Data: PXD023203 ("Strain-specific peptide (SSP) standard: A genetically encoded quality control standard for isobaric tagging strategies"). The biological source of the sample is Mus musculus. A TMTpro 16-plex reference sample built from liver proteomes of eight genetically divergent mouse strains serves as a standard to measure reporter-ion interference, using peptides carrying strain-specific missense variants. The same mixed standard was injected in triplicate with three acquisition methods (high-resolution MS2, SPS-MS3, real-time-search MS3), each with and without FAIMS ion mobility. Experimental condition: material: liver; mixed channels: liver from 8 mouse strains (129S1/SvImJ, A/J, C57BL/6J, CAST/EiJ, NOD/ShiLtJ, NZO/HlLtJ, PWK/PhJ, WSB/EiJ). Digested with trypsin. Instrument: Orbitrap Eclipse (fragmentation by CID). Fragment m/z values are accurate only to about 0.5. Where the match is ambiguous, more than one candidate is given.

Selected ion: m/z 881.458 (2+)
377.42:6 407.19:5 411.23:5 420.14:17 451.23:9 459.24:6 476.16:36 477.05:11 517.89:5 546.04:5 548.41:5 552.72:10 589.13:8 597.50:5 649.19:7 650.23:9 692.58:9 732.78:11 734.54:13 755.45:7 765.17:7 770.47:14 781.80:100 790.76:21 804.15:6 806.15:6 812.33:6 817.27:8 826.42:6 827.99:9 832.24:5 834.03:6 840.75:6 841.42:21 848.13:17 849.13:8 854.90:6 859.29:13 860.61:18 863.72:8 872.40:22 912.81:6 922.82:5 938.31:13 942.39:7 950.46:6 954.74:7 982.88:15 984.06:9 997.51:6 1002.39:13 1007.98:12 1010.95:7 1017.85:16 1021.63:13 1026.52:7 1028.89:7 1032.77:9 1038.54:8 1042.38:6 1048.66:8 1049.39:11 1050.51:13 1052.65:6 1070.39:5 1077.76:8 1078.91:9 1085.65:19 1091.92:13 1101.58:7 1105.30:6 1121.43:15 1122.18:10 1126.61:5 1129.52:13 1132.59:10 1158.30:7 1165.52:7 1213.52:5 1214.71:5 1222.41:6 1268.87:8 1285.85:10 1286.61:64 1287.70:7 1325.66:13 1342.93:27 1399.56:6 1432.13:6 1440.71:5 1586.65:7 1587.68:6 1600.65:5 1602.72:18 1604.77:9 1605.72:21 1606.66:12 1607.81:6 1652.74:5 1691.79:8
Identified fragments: y4 = 476.16 | y11 = 1085.65 | y12 = 1214.71 | y13 = 1342.93 | b1 = 420.14 | b2 = 548.41 | b4 = 734.54 | b10 = 1286.61 | y4-NH3 = 459.24 | y13-NH3 = 1325.66 | precursor-H2O²⁺ = 872.40 | y4 isotope = 477.05 | b10 isotope = 1287.70
Top hit: (+304.21)-DQEGPVGLADFGPR
P(correct): 98%
Molecular formula: C71[13C]7H121N19[15N]2O25
Cleavages seen: 5 of 13
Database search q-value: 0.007
Protein's organism: Mus musculus
Precursor neutral mass: 1760.901 Da
Order not shown by the fragments: P5-D10, F11-R14